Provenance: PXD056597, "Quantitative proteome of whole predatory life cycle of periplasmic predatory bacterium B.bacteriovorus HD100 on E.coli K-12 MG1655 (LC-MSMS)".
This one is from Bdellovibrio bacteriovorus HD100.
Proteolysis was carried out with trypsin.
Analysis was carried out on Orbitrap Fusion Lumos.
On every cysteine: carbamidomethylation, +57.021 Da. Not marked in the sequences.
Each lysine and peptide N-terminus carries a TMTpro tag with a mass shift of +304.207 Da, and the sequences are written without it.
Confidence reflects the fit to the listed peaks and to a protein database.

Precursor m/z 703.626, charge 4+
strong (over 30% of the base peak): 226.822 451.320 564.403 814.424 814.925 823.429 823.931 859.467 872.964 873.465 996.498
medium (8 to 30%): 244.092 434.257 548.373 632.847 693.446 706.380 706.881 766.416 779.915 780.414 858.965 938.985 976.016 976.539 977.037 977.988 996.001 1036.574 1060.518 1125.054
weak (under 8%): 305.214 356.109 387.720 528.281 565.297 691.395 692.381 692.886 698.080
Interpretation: ETEFSRPLFFSVMDQELK (prob. 0.99)
Chemical formula: C116[13C]14H201N25[15N]4O37S
Calculated monoisotopic mass: 2810.4810 Da
Intensity explained: 66%
Backbone bonds with an ion: 10 of 17
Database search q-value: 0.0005
Protein: Uncharacterized protein (Bd0498, Q6MQH0)
Location: 47-64
Species: Bdellovibrio bacteriovorus
Neutral mass: 2810.475 Da
Residues the ladder does not order: T2-L8, M13-D14
Ions assigned:
244.092,int. DQ
305.214,intact tag
434.257,b1
451.320,y1
564.403,y2
632.847,b8++
693.446,y3
706.380,b9++
706.881,b9++ isotope
779.915,b10++
780.414,b10++ isotope
814.424,b11-H2O++
814.925,b11-H2O++ isotope
823.429,b11++
823.931,b11++ isotope
872.964,b12++
873.465,b12++ isotope
996.001,b14++